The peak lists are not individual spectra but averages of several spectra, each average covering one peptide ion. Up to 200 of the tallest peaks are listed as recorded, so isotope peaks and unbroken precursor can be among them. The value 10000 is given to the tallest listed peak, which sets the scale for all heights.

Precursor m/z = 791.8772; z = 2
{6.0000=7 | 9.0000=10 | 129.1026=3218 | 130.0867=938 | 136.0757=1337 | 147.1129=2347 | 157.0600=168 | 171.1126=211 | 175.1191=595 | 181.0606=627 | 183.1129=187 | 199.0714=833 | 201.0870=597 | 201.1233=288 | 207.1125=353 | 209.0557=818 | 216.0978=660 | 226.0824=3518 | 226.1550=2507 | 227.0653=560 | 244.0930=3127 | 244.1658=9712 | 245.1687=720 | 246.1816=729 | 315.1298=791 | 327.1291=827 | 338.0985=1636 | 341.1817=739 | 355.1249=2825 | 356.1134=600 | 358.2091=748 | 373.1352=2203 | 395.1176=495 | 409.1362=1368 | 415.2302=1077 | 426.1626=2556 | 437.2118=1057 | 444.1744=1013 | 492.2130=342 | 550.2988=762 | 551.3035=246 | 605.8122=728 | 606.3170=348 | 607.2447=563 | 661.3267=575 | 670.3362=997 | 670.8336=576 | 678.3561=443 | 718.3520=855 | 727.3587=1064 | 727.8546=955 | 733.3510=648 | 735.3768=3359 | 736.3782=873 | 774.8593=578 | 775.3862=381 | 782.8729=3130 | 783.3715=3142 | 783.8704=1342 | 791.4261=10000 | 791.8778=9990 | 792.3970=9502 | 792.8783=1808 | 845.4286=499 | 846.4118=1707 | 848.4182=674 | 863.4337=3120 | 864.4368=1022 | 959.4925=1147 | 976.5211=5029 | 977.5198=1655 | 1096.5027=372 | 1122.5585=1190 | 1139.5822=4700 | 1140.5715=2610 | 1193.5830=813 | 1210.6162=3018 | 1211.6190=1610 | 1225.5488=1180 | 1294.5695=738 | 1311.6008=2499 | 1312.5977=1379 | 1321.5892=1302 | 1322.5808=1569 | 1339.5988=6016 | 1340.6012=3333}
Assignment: ENEAYLQGQLGNPK with a sodium ion in place of a proton (+21.982 Da) (unlocalised)
Confidence: high, 99%
Peak identities:
136.0757	Y immonium
171.1126	internal-LG
201.0870	internal-EA
216.0978	a2
226.0824	b2-H2O
227.0653	b2-NH3
244.0930	b2
315.1298	internal-NEA
355.1249	b3-H2O
356.1134	b3-NH3
373.1352	b3
426.1626	b4-H2O
437.2118	y4
444.1744	b4
550.2988	y5
551.3035	y5 iso1
605.8122	y11 2+
606.3170	y11 2+ iso1
661.3267	y6-NH3
670.3362	y12 2+
670.8336	y12 2+ iso1
678.3561	y6
718.3520	y7-NH3
727.3587	y13 2+
727.8546	y13 2+ iso1
735.3768	y7
736.3782	y7 iso1
782.8729	prec-H2O 2+
783.3715	prec-H2O 2+ iso1
783.8704	prec-H2O 2+ iso2
791.8778	prec 2+
846.4118	y8-NH3
863.4337	y8
864.4368	y8 iso1
959.4925	y9-NH3
976.5211	y9
977.5198	y9 iso1
1122.5585	y10-NH3
1139.5822	y10
1140.5715	y10 iso1
1193.5830	y11-NH3
1210.6162	y11
1211.6190	y11 iso1

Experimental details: The sample was sourced from Escherichia coli. Dissociation method: HCD.